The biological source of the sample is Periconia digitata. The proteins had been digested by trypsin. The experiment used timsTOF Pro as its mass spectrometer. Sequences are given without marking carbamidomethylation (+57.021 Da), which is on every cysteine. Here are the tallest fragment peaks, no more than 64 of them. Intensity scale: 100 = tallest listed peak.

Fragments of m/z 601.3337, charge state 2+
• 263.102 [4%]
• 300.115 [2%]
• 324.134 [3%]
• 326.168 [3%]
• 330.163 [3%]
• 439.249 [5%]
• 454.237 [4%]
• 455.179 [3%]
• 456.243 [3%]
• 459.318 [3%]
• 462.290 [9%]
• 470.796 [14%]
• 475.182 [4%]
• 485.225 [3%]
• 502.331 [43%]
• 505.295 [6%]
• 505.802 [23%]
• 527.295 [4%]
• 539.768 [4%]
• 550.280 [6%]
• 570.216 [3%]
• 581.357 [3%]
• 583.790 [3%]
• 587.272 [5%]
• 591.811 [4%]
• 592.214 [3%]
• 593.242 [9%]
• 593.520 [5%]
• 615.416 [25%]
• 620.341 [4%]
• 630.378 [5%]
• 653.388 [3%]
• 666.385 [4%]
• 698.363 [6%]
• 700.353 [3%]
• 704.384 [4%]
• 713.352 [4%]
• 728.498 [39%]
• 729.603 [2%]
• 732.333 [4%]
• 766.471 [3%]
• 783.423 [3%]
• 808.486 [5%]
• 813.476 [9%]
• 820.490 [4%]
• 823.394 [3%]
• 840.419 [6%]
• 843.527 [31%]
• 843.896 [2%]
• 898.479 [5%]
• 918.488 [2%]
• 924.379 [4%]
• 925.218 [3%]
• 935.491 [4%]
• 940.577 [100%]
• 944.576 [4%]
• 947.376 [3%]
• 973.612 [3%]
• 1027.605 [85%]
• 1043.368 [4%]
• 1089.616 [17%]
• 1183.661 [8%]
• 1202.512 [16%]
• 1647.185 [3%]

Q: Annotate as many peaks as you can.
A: 502.331: y4 | 615.416: y5 +L | 728.498: y6 +L | 843.527: y7 +D | 940.577: y8 +P | 470.796: y8++ | 1027.605: y9 +S | 587.272: b6 | 700.353: b7 +L | 505.802: y9-NH3++ | 300.115: int SPD | 326.168: int PDL | 653.388: int PDLLTL

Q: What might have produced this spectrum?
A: SSSPDLLTLLR [high]

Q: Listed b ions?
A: b6 and b7.